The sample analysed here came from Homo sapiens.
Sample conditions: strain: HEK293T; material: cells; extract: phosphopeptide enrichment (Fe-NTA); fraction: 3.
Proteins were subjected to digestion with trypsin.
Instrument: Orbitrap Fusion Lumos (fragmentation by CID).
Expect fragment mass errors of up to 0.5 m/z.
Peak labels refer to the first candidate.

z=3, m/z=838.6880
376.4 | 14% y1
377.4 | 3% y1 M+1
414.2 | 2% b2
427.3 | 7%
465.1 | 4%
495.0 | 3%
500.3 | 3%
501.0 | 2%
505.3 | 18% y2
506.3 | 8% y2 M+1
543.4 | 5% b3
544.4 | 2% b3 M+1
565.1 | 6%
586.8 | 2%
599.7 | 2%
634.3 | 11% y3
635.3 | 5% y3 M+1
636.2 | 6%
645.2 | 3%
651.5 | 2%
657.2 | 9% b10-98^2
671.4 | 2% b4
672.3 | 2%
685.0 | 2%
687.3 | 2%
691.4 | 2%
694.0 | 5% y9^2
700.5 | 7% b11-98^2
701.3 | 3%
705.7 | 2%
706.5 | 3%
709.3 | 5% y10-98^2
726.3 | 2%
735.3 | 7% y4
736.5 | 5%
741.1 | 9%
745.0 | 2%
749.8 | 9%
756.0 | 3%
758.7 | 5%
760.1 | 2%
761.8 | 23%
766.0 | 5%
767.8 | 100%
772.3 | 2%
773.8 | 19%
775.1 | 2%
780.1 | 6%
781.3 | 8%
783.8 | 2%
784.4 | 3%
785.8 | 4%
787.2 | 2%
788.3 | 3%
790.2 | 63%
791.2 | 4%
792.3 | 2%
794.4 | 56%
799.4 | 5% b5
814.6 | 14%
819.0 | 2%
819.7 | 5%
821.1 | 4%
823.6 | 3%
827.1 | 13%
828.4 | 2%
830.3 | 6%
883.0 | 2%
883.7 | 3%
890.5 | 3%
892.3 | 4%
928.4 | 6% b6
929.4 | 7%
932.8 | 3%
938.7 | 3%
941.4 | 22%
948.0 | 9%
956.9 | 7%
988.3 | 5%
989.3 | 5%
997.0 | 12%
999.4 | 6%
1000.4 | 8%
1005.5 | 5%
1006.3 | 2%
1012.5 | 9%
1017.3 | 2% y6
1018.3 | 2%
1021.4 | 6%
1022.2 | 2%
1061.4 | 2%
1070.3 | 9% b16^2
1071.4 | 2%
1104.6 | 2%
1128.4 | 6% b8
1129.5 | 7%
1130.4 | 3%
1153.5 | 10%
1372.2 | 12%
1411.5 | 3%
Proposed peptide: (+229.16)-ALEQQEAES(+79.97)DSS(+79.97)DTEEK(+229.16)
Conf.: 75%
Alternatives: (+229.16)-ALEQQEAES(+79.97)DS(+79.97)SDTEEK(+229.16) 10%
Same sequence; the site is what is uncertain.
Neutral mass: 2513.042 Da